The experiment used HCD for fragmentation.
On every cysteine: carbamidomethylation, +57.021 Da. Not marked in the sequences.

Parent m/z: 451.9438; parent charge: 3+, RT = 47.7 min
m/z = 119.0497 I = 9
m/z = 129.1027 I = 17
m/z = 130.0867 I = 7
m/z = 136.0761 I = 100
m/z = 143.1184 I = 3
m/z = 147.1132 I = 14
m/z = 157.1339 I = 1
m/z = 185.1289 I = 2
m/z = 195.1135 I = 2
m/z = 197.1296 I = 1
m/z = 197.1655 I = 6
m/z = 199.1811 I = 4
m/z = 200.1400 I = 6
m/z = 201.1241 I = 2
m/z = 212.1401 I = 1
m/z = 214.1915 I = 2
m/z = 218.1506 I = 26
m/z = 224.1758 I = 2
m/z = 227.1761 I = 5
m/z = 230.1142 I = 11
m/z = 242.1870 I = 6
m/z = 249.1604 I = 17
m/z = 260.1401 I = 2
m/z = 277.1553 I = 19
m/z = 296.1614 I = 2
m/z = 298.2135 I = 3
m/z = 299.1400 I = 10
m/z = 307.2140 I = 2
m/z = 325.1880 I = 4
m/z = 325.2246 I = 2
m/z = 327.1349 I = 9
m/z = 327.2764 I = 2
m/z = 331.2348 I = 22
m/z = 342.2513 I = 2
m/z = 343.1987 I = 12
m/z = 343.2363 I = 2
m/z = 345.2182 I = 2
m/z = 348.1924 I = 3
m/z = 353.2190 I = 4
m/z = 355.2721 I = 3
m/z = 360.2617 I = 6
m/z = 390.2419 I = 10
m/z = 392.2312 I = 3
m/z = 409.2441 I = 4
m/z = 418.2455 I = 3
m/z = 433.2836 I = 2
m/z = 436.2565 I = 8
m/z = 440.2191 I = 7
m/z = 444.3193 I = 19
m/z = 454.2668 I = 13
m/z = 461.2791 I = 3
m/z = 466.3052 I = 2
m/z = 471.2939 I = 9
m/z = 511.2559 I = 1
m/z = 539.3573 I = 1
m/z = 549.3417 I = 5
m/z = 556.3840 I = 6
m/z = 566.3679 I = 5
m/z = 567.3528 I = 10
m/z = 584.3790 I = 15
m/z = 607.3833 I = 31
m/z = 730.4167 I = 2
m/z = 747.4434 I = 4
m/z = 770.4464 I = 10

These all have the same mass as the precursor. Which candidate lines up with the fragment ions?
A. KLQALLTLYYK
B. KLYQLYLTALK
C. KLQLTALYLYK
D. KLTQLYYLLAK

Option: D; peptide: KLTQLYYLLAK.

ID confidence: 0.99
Ions assigned: 129.1027 is y1-H2O; 130.0867 is y1-NH3; 136.0761 is imm(Y); 147.1132 is y1; 157.1339 is internal LA-CO; 185.1289 is internal LA; 199.1811 is internal LL-CO; 200.1400 is y2-H2O; 201.1241 is y2-NH3; 214.1915 is a2; 218.1506 is y2; 224.1758 is b2-H2O; 227.1761 is internal LL; 230.1142 is internal TQ; 242.1870 is b2; 249.1604 is internal LY-CO; 277.1553 is internal LY; 298.2135 is internal LLA; 299.1400 is internal YY-CO; 325.1880 is internal LTQ-H2O; 325.2246 is b3-H2O; 327.1349 is internal YY; 331.2348 is y3; 343.1987 is internal LTQ; 343.2363 is b3; 390.2419 is internal YLL; 409.2441 is y10+++; 440.2191 is internal LYY; 444.3193 is y4; 454.2668 is b4-NH3; 461.2791 is internal YLLA; 471.2939 is b4; 556.3840 is a5; 566.3679 is b5-H2O; 567.3528 is b5-NH3; 584.3790 is b5; 607.3833 is y5; 730.4167 is b6-NH3; 747.4434 is b6; 770.4464 is y6